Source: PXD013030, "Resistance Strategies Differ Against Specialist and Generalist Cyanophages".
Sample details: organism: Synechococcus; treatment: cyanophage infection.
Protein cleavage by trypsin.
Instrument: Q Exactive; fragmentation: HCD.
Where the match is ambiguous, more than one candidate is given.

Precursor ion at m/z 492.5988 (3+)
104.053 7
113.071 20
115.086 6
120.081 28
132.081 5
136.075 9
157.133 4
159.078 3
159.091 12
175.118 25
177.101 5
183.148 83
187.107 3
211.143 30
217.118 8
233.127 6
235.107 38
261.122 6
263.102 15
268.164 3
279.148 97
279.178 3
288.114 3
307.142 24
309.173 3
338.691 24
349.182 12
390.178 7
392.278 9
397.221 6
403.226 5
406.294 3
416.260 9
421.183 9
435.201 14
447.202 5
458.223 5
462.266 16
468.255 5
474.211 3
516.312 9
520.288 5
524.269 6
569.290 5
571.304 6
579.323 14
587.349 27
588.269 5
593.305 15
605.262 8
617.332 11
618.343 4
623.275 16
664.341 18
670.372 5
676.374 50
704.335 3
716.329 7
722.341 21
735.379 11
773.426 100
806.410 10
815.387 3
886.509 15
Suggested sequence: IADSALVAAAMLSSR (probable)
PTMs: none | Chemical formula: C62H110N18O21S | Calculated mass: 1474.7814 Da | Matched intensity: 14% | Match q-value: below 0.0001 | Order not shown by the fragments: I1-A5
Marked peaks:
m/z 104.053: M immonium
m/z 157.133: a(2)
m/z 175.118: y(1)
m/z 349.182: y(3)
m/z 458.223: b(5)
m/z 462.266: y(4)
m/z 571.304: b(6)
m/z 593.305: y(5)
m/z 664.341: y(6)
m/z 670.372: b(7)
m/z 735.379: y(7)
m/z 806.410: y(8)